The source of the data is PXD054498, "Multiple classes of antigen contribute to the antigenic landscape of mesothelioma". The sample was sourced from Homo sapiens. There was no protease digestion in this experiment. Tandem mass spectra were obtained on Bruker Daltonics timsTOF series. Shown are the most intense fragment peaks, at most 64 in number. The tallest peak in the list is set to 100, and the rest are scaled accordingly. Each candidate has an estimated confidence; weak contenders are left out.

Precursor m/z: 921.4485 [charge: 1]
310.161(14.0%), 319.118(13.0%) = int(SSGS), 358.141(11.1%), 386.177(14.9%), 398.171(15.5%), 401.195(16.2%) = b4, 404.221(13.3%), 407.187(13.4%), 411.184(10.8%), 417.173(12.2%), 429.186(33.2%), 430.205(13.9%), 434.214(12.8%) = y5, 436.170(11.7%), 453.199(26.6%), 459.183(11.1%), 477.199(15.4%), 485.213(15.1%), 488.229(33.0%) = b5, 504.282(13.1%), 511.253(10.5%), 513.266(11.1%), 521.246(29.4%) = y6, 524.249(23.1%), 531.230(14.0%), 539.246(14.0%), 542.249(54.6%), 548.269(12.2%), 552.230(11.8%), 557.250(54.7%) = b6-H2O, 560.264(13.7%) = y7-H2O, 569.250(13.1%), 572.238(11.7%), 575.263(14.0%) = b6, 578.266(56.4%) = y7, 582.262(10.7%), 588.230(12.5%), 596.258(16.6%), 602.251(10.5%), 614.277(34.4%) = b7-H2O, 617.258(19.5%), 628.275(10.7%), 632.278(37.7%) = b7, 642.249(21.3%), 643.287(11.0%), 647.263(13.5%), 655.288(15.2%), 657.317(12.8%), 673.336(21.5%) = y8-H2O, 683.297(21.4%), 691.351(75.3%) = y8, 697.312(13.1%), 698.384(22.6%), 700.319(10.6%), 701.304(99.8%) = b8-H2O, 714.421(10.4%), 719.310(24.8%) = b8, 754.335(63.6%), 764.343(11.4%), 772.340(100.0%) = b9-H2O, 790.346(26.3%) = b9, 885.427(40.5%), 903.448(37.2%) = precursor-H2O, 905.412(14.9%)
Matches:
* TELGSSGSAL (0.99)
Modified residues: none; Monoisotopic mass: 920.4451 Da; Precursor mass error: -4.2 ppm; Explained intensity: 47%; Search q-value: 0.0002; Source protein: LIM domain and actin-binding protein 1 (LIMA1, Q9UHB6); Protein positions: 536-545; Neutral mass: 920.441 Da